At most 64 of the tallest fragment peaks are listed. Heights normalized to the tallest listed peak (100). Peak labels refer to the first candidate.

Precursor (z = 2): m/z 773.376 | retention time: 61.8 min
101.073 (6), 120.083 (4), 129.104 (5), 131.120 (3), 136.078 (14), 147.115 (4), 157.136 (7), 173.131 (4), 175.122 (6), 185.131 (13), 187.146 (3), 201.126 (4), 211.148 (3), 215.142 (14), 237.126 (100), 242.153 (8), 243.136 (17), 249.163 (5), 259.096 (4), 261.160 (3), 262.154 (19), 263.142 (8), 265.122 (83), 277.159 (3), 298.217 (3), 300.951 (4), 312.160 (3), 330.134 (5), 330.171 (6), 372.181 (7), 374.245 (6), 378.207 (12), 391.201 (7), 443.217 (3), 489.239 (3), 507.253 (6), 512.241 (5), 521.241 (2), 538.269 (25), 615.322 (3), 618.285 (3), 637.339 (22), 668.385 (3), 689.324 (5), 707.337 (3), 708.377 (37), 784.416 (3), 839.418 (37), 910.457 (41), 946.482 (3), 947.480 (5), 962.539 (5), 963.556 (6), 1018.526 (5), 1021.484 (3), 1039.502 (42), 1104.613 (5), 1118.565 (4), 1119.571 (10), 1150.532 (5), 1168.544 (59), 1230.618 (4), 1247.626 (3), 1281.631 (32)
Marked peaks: [(175.122, "y1+"), (262.154, "y2+"), (391.201, "y3+"), (538.269, "y4+"), (637.339, "y5+"), (708.377, "y6+"), (839.418, "y7+"), (910.457, "y8+"), (1039.502, "y9+"), (1168.544, "y10+"), (1281.631, "y11+"), (265.122, "b2+"), (378.207, "b3+"), (507.253, "b4+"), (707.337, "b6+"), (521.241, "y4-NH3+"), (1021.484, "y9-H2O+"), (1150.532, "y10-H2O+"), (489.239, "b4-H2O+"), (618.285, "b5-H2O+"), (689.324, "b6-H2O+"), (237.126, "a2+"), (215.142, "int. IE-CO"), (243.136, "int. IE"), (249.163, "int. YI-CO"), (259.096, "int. EE"), (277.159, "int. YI"), (330.134, "int. EEA"), (372.181, "int. IEE"), (443.217, "int. IEEA"), (120.083, "Imm-F"), (136.078, "Imm-Y")]
Peptide call: TYIEEAMAVFESR 0.99
Elemental formula: C68H104N16O23S
Theoretical neutral mass: 1544.7181 Da
Bonds covered: 11 of 12
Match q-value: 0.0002
Protein match: Oligopeptidase F (pepF, A0AAW8RD62)
Residues: 580-592
Taxon: Carnobacterium divergens
Precursor neutral mass: 1544.737 Da
Order not fixed by the main ion series: T1-Y2
Probably mixed in: LALQTAYDFFNLK (2+, m/z 772.42): y1+ 147.115, b2+ 185.131, b3+ 298.217, y3+ 374.245, y5+ 668.385, y7+ 946.482, y9+ 1118.565

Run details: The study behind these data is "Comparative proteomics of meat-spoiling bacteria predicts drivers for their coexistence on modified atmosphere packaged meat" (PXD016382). enzyme=trypsin. The measurements used Q Exactive HF-X as the mass spectrometer and HCD for fragmentation.